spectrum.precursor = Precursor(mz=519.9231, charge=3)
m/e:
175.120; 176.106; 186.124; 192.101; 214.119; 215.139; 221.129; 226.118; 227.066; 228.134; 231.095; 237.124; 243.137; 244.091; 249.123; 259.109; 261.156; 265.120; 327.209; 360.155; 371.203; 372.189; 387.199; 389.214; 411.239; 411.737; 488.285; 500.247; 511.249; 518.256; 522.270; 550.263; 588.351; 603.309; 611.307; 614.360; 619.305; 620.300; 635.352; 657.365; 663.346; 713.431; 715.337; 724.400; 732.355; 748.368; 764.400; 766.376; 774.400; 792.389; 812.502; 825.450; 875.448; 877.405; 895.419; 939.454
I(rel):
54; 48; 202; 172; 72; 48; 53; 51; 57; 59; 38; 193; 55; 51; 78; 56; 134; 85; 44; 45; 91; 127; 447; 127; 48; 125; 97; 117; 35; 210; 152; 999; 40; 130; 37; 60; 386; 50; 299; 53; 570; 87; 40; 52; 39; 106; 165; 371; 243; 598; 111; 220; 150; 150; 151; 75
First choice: RTEYLEFTEQNK (very high)
Modifications: none | Molecular formula: C68H104N18O24 | Calculated mass: 1556.7471 Da | Error: +0.2 ppm | Bonds covered: 8 of 11 | Protein match: Saccharopine dehydrogenase NADP binding domain-containing protein (RvY_16013-1, A0A1D1VWX5) | Residues: 249-260 | Neutral mass: 1556.747 Da
Identified fragments: {"y2": 261.16, "y3": 389.21, "y4": 518.26, "y5": 619.31, "y6": 766.38, "y7": 895.42, "b3": 387.20, "b4": 550.26, "b5": 663.35, "b6": 792.39, "b7": 939.45, "y3-H2O": 371.20, "y3-NH3": 372.19, "y4-H2O": 500.25, "y6-H2O": 748.37, "y7-H2O": 877.41, "a4": 522.27, "a5": 635.35, "int LE-CO": 215.14, "int FT-CO": 221.13, "int TE": 231.10, "int LE": 243.14, "int FT": 249.12}

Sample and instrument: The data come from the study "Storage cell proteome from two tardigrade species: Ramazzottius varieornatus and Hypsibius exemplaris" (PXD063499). Organisms in this study: Ramazzottius varieornatus and Hypsibius exemplaris. Experimental condition: material: storage cells; treatment: starved 48 h. The protease here was trypsin. Precursors were fragmented using HCD; instrument: Orbitrap Exploris 480.